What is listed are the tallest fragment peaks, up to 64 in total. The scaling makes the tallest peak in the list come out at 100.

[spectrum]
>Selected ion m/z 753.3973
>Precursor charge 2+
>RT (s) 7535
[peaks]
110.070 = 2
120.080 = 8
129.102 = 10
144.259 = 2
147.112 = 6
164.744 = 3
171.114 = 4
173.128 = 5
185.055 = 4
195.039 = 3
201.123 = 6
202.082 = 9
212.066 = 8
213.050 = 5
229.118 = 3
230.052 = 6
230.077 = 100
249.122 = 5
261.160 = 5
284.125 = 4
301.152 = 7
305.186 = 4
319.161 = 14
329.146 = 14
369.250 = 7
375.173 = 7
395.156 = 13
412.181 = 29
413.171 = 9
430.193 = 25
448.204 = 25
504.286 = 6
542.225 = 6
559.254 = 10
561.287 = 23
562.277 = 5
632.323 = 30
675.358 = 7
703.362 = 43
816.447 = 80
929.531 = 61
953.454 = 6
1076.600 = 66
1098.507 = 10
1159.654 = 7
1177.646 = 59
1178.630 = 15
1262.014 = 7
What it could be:
1. DNVTFILAAIEGDK (99%)
Chemical formula: C67H108N16O23 | Monoisotopic mass: 1504.7773 Da | Mass error: +1.8 ppm | Share of listed intensity explained: 84% | Backbone bonds with an ion: 11 of 13 | Precursor neutral mass: 1504.780 Da | Order not shown by the fragments: D1-N2, G12-D13
Fragment annotation: 230.077 (b2), 816.447 (y8), 1076.600 (y10), 929.531 (y9), 1177.646 (y11), 703.362 (y7), 632.323 (y6), 412.181 (b4-18), 430.193 (b4), 448.204 (y4), 561.287 (y5), 319.161 (y3), 329.146 (b3), 129.102 (y1-18), 559.254 (b5-18), 202.082 (a2), 413.171 (b4-17), 212.066 (b2-18), 120.080 (imm F), 369.250 (internal-ILAA), 301.152 (a3), 147.112 (y1), 201.123 (internal-VT), 213.050 (b2-17), 249.122 (internal-TF), 173.128 (internal-VT-28), 261.160 (internal-FI)

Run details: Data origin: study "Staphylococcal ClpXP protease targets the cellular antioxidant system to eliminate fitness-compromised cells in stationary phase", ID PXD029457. The specimen is from Staphylococcus aureus. Proteolysis was carried out with trypsin. What were the spectra measured on? Orbitrap Fusion Lumos.